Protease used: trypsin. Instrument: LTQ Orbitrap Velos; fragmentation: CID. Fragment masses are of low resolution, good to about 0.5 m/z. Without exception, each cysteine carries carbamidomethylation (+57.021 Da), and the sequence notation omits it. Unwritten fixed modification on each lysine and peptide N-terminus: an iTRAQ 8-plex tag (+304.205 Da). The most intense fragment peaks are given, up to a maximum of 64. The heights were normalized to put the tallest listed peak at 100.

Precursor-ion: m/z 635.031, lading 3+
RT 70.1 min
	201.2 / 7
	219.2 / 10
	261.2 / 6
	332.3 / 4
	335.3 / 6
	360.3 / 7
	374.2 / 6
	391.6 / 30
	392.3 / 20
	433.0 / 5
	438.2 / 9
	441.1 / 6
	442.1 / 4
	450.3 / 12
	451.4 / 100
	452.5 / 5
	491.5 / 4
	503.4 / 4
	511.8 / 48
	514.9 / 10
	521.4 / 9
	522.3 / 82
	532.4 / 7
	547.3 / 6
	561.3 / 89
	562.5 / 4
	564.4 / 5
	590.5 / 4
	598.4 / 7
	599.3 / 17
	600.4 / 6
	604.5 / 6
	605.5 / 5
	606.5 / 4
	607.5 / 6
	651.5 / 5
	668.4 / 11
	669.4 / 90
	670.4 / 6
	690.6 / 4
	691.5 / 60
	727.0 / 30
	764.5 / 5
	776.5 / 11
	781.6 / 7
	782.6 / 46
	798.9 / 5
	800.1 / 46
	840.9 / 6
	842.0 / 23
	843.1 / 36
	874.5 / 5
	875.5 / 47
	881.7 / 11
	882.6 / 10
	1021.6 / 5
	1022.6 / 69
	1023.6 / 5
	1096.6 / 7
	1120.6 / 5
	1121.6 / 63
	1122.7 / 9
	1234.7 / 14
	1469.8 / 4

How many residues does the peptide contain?
It has 11 residues.

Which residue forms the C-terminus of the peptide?
Lysine (K)

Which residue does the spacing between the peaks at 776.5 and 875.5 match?
The residue mass of valine (V) is 99.1, which matches the gap of 99.0.

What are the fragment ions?
y1 451.4 | y2 522.3 | y3 669.4 | y3^2+ 335.3 | y4 782.6 | y5 881.7 | y6^2+ 514.9 | y7^2+ 564.4 | b2 532.4 | b4 776.5 | b5 875.5 | b5^2+ 438.2 | b6 1022.6 | b6^2+ 511.8 | b7 1121.6 | b7^2+ 561.3 | b8 1234.7 | b9^2+ 691.5 | b10^2+ 727.0 | y3-H2O 651.5 | y4-H2O 764.5 | y1 isotope 452.5 | y3 isotope 670.4 | b6 isotope 1023.6 | b7 isotope 1122.7

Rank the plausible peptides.
NIDEVFVLM[+15.9949]AK
Match confidence: very high, 99%
Could also be: none close